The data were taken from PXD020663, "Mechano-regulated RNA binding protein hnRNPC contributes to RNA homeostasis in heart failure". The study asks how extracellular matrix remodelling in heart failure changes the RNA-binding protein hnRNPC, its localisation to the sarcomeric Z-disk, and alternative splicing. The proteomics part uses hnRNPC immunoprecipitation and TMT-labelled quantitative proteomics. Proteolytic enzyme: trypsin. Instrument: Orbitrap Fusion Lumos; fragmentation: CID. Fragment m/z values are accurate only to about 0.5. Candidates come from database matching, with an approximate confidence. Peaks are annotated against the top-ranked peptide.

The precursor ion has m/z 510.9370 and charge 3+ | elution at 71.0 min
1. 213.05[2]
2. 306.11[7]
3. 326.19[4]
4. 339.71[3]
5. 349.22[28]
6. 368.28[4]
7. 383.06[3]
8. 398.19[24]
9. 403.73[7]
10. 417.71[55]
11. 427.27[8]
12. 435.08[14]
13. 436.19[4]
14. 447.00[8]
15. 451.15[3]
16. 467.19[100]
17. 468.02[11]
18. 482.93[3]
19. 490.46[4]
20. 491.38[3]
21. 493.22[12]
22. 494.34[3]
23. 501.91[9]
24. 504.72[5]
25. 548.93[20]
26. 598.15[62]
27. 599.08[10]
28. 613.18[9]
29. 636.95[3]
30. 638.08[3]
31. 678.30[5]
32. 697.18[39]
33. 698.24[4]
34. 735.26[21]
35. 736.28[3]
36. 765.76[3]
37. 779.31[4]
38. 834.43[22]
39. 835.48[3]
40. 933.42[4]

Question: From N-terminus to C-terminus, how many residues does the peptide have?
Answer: 10 amino acid residues.

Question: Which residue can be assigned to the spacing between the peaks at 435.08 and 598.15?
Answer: The difference is 163.07, which corresponds to tyrosine (Y), residue mass 163.06.

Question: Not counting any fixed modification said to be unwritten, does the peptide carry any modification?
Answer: Yes, the peptide bears a TMTpro tag on the N-terminus.

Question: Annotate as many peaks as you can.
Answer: y(2) = 306.11; y(5)²⁺ = 349.22; b(5)²⁺ = 417.71; y(7)²⁺ = 427.27; y(3) = 435.08; b(6)²⁺ = 467.19; b(7)²⁺ = 548.93; y(4) = 598.15; y(4) iso1 = 599.08; b(8)²⁺ = 613.18; b(3) = 678.30; y(5) = 697.18; y(5) iso1 = 698.24; b(4) = 735.26; b(4) iso1 = 736.28; y(6)-NH3 = 779.31; b(5) = 834.43; b(5) iso1 = 835.48; b(6) = 933.42

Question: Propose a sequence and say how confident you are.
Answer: (+304.21)-MIEGVVYEMR (99%)

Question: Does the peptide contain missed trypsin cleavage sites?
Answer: No site was missed.

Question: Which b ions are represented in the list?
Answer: b3, b4, b5, b6, b7 and b8.

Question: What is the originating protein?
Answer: Myosin-binding protein C, cardiac-type (MYBPC3, Q14896), residues 836 to 845.